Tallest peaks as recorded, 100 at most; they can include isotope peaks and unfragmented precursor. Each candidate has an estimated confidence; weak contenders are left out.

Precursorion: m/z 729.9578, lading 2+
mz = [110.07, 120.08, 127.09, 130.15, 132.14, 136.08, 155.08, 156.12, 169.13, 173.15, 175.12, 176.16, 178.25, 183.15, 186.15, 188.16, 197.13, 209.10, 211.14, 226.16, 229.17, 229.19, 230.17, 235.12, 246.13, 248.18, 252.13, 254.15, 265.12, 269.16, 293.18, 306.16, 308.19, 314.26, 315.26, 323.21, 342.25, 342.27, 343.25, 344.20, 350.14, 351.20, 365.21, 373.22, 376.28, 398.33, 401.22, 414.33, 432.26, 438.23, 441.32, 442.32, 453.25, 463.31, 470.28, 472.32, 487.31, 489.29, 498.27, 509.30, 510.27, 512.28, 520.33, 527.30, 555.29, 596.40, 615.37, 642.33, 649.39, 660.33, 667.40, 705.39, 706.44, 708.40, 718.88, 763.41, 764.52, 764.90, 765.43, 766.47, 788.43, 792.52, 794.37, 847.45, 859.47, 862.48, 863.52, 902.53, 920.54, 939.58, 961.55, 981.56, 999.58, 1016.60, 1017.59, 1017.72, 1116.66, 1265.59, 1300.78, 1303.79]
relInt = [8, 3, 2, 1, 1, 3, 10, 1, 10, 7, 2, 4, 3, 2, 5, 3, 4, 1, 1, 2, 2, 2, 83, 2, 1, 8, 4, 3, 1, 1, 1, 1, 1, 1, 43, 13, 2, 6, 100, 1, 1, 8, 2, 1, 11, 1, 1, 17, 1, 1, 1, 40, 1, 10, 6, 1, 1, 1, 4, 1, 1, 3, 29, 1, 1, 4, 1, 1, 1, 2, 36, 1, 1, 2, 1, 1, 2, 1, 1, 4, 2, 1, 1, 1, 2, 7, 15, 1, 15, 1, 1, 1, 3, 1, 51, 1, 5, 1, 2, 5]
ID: (+229.16)-LVPGPVFGSK(+229.16) (secure)
Modifications: a TMT 6/10/11-plex tag on the N-terminus and a TMT 6/10/11-plex tag on K10; Error: -0.1 ppm; Intensity explained: 79%; Bond coverage: 9 of 9; Protein match: Vesicular integral-membrane protein VIP36 (LMAN2, Q12907); Location: 142-151; Organism: Homo sapiens; Order taken from the database: none
Ion assignments:
* 120.08 = Imm-F
* 127.09 = internal-PG-CO
* 130.15 = reporter
* 155.08 = internal-PG
* 169.13 = internal-VP-CO
* 197.13 = internal-VP
* 230.17 = whole tag
* 252.13 = internal-PGP
* 254.15 = internal-VPG
* 315.26 = a1
* 343.25 = b1
* 344.20 = internal-PVF
* 351.20 = internal-VPGP
* 376.28 = y1
* 401.22 = internal-GPVF
* 414.33 = a2
* 432.26 = y6²⁺
* 442.32 = b2
* 463.31 = y2
* 498.27 = internal-PGPVF
* 509.30 = y8²⁺
* 520.33 = y3
* 555.29 = internal-PGPVFG
* 596.40 = b4
* 649.39 = y4-H2O
* 667.40 = y4
* 764.52 = a6
* 766.47 = y5
* 792.52 = b6
* 863.52 = y6
* 902.53 = y7-H2O
* 920.54 = y7
* 939.58 = b7
* 999.58 = y8-H2O
* 1017.59 = y8
* 1116.66 = y9

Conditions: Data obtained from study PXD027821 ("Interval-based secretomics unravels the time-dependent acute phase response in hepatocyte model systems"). The biological source of the sample is Homo sapiens. Conditions of this sample: material: secretome (cell culture supernatant). Peptides were generated by digestion with trypsin. The experiment used Q Exactive as its mass spectrometer.